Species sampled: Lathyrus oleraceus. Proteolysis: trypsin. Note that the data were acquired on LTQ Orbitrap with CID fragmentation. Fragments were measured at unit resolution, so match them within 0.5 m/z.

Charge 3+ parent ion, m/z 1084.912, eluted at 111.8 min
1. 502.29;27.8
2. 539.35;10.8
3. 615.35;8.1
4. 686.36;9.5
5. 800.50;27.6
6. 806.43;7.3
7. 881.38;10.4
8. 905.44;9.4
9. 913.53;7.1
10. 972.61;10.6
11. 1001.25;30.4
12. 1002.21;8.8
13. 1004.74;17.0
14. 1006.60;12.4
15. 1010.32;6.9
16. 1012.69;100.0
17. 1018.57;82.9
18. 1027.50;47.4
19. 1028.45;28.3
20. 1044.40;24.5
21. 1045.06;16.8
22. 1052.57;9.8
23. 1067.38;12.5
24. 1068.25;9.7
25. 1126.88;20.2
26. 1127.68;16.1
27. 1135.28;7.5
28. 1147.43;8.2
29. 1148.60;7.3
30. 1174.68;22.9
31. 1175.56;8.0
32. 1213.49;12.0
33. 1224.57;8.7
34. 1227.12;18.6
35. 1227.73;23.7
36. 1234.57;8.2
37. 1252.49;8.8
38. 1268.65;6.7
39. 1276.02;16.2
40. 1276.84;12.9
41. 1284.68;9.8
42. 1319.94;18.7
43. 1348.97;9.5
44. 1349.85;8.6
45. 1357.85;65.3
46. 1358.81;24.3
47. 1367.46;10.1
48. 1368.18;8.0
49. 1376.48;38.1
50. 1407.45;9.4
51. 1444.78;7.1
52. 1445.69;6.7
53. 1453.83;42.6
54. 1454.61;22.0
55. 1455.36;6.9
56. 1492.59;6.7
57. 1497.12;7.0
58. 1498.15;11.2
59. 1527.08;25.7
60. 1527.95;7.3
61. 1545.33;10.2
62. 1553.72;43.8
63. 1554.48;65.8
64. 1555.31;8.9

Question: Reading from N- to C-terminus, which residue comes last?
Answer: K (lysine).

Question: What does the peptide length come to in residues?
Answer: A total of 32 residues.

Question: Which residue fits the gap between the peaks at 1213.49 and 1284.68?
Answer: Measured gap 71.19 versus residue mass 71.04: a match to alanine (A).

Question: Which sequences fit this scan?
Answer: TVPAAVPAVVFLSGGQSEEEASVNLNAINQIK - confident

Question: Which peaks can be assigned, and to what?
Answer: y4 502.29, b6 539.35, y5 615.35, y6 686.36, y7 800.50, b9 806.43, b10 905.44, y8 913.53, y18++ 972.61, y19++ 1001.25, y9 1027.50, y9 M+1 1028.45, y20++ 1044.40, b11 1052.57, y10 1126.88, y22++ 1174.68, y11 1213.49, b25++ 1227.12, y12 1284.68, b27++ 1319.94, y26++ 1357.85, b28-H2O++ 1367.46, b28++ 1376.48, y27++ 1407.45, b30++ 1497.12, y30++ 1527.08, b31++ 1553.72

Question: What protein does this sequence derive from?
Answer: Fructose-bisphosphate aldolase, cytoplasmic isozyme 2 (P46257, Pisum sativum), residues 255 to 286; the same sequence is also encoded elsewhere (other genes: 1).